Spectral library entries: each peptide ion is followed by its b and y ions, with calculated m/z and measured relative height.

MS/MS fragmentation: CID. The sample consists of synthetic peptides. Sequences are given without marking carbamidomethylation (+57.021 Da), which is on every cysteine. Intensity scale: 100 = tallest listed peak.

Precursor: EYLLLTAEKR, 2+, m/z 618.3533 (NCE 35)
175.119;3 "y1"
293.113;21 "b2"
302.674;2 "y5(2+)"
303.214;38 "y2"
359.216;6 "y6(2+)"
406.197;28 "b3"
415.758;11 "y7(2+)"
432.257;15 "y3"
472.300;43 "y8(2+)"
503.294;30 "y4"
519.281;17 "b4"
531.297;2 "b9(2+)"
553.832;25 "y9(2+)"
604.341;66 "y5"
632.365;3 "b5"
717.425;100 "y6"
733.413;5 "b6"
804.450;4 "b7"
830.509;51 "y7"
933.493;12 "b8"
943.594;22 "y8"
1061.588;4 "b9"

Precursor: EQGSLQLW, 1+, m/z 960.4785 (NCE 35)
446.240;6 "y3"
515.246;9 "b5"
643.305;27 "b6"
703.377;2 "y6"
756.389;100 "b7"

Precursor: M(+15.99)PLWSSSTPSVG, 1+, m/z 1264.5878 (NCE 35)
460.240;3 "y5"
544.259;19 "b4"
631.291;14 "b5"
634.304;6 "y7"
718.323;14 "b6"
721.336;9 "y8"
805.355;10 "b7"
906.403;87 "b8"
907.416;30 "y9"
1020.500;9 "y10"
1090.487;13 "b10"
1117.552;9 "y11"
1189.556;100 "b11"

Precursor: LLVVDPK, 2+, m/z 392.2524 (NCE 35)
147.113;9 "y1"
227.175;46 "b2"
244.166;56 "y2"
279.168;2 "y5(2+)"
326.244;11 "b3"
359.193;2 "y3"
425.312;2 "b4"
458.261;17 "y4"
540.339;48 "b5"
557.329;100 "y5"
670.413;3 "y6"

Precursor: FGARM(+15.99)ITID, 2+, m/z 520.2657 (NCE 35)
205.097;2 "b2"
247.129;25 "y2"
276.134;1 "b3"
346.681;3 "b6(2+)"
348.177;8 "y3"
397.205;41 "b7(2+)"
418.221;4 "y7(2+)"
432.235;9 "b4"
446.731;4 "y8(2+)"
453.747;100 "b8(2+)"
461.261;3 "y4"
579.271;5 "b5"
608.296;4 "y5"
692.355;38 "b6"
764.397;2 "y6"
793.403;82 "b7"
835.434;4 "y7"
892.456;3 "y8"
906.487;7 "b8"

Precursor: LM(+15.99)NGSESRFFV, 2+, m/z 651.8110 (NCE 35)
261.127;12 "b2"
265.155;12 "y2"
375.170;5 "b3"
412.223;3 "y3"
432.191;3 "b4"
436.219;1 "y7(2+)"
446.203;1 "b8(2+)"
464.730;1 "y8(2+)"
519.223;19 "b5"
521.751;3 "y9(2+)"
568.324;7 "y4"
593.271;100 "b10(2+)"
595.269;12 "y10(2+)"
784.399;11 "y6"
871.431;7 "y7"
891.399;15 "b8"
928.452;10 "y8"
1038.467;18 "b9"
1042.495;49 "y9"
1189.531;1 "y10"

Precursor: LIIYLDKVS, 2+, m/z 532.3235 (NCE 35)
205.118;8 "y2"
227.175;32 "b2"
333.213;4 "y3"
340.259;16 "b3"
362.697;2 "y6(2+)"
419.239;30 "y7(2+)"
430.268;21 "b7(2+)"
448.240;16 "y4"
475.781;16 "y8(2+)"
479.802;98 "b8(2+)"
503.323;27 "b4"
561.324;18 "y5"
616.407;13 "b5"
724.388;44 "y6"
731.434;16 "b6"
837.472;95 "y7"
859.529;60 "b7"
950.556;2 "y8"
958.597;100 "b8"

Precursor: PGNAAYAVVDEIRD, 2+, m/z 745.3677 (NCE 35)
269.124;11 "b3"
290.146;7 "y2"
340.162;16 "b4"
403.230;27 "y3"
411.199;22 "b5"
532.273;41 "y4"
540.272;2 "y9(2+)"
574.262;22 "b6"
645.299;17 "b7"
647.299;40 "y5"
678.849;54 "b13(2+)"
696.841;9 "y13(2+)"
843.436;20 "b9"
845.436;64 "y7"
916.473;88 "y8"
958.463;26 "b10"
1079.537;100 "y9"
1087.505;12 "b11"
1150.574;39 "y10"
1200.589;8 "b12"
1221.611;9 "y11"
1335.654;4 "y12"
1392.675;3 "y13"

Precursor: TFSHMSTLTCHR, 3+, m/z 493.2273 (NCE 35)
175.119;3 "y1"
249.123;8 "b2"
287.132;6 "y4(2+)"
312.178;5 "y2"
336.155;2 "b3"
343.674;5 "y5(2+)"
394.198;5 "y6(2+)"
437.714;3 "y7(2+)"
453.213;5 "b8(2+)"
472.209;20 "y3"
473.214;8 "b4"
503.737;5 "b9(2+)"
571.763;15 "y9(2+)"
573.256;29 "y4"
583.752;3 "b10(2+)"
615.279;100 "y10(2+)"
652.282;5 "b11(2+)"
686.340;3 "y5"
688.814;9 "y11(2+)"
787.388;5 "y6"
792.334;5 "b7"
874.420;3 "y7"
905.419;3 "b8"
1005.460;3 "y8"